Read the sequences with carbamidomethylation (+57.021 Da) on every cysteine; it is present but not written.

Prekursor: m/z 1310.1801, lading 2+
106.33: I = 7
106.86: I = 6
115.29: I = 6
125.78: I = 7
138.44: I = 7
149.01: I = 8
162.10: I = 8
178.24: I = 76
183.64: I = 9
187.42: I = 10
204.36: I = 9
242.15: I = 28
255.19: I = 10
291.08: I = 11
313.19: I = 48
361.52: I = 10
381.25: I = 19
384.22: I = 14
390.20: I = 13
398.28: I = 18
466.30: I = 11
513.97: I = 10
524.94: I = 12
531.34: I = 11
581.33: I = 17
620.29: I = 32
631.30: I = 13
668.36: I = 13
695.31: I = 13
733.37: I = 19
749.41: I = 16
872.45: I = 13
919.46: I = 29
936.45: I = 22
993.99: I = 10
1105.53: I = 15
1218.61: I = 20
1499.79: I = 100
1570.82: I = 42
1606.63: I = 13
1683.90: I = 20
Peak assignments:
390.20	y3
620.29	y5
733.37	y6
919.46	y8
1105.53	y10
1218.61	y11
1499.79	y14
1570.82	y15
1683.90	y16
242.15	b3
313.19	b4
936.45	b9
872.45	b9-64
466.30	PLALA internal
581.33	PLALAD internal
First choice: AGIAIAEM[+15.9949]YLAPLALADSVLTENEK
Posterior probability: 0.90
Also possible: nothing close
PTMs: oxidation on M8; Mass error: -2.2 ppm; Matched intensity: 56%; Backbone bonds with an ion: 11 of 24; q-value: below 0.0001; Source protein: Cell division protein FtsA (ftsA, A0A2M8TW97); Measured neutral mass: 2618.346 Da; Residues whose order the peaks leave open: A1-I3, I5-Y9, P12-A14, A16-D17, S18-V19, T21-E22, N23-K25

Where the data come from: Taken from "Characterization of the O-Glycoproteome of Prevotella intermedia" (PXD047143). Derived from Prevotella intermedia ATCC 25611 = DSM 20706. Sample conditions: strain: ATCC 25611. Peptides were produced with trypsin as the protease. What were the spectra measured on? Orbitrap Fusion Lumos.